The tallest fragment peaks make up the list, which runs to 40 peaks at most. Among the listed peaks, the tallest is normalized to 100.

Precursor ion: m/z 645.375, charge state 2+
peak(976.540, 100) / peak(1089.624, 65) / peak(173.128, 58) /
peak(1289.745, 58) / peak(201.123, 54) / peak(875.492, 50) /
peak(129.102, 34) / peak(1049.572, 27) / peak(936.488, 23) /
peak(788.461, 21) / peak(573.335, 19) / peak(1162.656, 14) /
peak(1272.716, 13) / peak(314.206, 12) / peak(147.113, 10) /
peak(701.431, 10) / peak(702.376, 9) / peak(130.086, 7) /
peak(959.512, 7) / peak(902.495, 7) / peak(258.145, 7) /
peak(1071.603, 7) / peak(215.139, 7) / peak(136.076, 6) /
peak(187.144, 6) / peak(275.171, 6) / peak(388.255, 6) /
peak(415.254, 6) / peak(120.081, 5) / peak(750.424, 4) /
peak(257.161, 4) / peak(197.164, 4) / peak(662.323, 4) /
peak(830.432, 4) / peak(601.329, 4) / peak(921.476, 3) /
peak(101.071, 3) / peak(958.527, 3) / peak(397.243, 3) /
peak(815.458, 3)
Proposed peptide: SLLTSSKGQLQK, probability 99%
Calculated mass: 1288.7351 Da
Bonds covered: 9 of 11
Neutral mass: 1288.735 Da
Residues whose order the peaks leave open: S1-L2, G8-Q9
Fragment matches: y9 at 976.540 | y10 at 1089.624 | a2 at 173.128 | p at 1289.745 | b2 at 201.123 | y8 at 875.492 | y1-H2O at 129.102 | y7 at 788.461 | y5 at 573.335 | b3 at 314.206 | y1 at 147.113 | y6 at 701.431 | y1-NH3 at 130.086 | y9-NH3 at 959.512 | b9 at 902.495 | y2-NH3 at 258.145 | internal-LT at 215.139 | internal-LT-CO at 187.144 | y2 at 275.171 | y3 at 388.255 | b4 at 415.254 | y2-H2O at 257.161 | immonium Q at 101.071 | y9-H2O at 958.527 | b4-H2O at 397.243

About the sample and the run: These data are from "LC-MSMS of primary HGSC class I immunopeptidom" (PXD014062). The sample comes from Homo sapiens. Experimental condition: material: ovarian tumor tissue; clinical group: high-grade serous ovarian carcinoma; extract: MHC class I immunoprecipitated peptides (W6/32). The spectra come from peptides that were not subjected to protease digestion. Data acquired on Q Exactive HF.